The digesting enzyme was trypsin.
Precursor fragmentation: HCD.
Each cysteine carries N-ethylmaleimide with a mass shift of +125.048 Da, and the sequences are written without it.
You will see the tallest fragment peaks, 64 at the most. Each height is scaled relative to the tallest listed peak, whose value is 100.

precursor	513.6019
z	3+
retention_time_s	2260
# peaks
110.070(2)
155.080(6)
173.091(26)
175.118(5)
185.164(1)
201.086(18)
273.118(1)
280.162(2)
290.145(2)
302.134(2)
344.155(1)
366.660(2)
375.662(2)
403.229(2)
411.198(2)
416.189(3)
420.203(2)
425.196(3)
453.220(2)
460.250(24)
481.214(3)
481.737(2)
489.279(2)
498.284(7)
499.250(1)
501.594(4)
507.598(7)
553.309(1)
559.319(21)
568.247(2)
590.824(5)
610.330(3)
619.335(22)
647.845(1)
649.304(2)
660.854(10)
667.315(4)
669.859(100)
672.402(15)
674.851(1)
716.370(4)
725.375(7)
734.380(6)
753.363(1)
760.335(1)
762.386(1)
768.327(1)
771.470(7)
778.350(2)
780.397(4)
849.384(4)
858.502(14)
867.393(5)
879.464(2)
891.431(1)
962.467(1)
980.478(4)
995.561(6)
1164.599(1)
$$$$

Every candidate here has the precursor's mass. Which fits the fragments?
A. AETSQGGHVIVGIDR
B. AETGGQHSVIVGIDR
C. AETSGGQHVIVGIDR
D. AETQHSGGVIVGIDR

B: AETGGQHSVIVGIDR. Count of matched b and y ions: 16 for A, 20 for B, 16 for C and 16 for D.

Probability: 99%
Fragment matches:
  110.070 immonium H
  173.091 a2
  175.118 y1
  201.086 b2
  273.118 y2-NH3
  280.162 y5(2+)
  290.145 y2
  302.134 b3
  344.155 internal TGGQ
  375.662 b8-H2O(2+)
  403.229 y3
  425.196 b9-H2O(2+)
  460.250 y4
  481.737 b10-H2O(2+)
  489.279 y9-H2O(2+)
  498.284 y9(2+)
  507.598 prec-H2O(3+)
  553.309 y10-H2O(2+)
  559.319 y5
  590.824 y11(2+)
  610.330 y12-H2O(2+)
  619.335 y12(2+)
  660.854 y13-H2O(2+)
  669.859 y13(2+)
  672.402 y6
  725.375 y14-H2O(2+)
  734.380 y14(2+)
  768.327 b8
  771.470 y7
  849.384 b9-H2O
  858.502 y8
  867.393 b9
  962.467 b10-H2O
  980.478 b10
  995.561 y9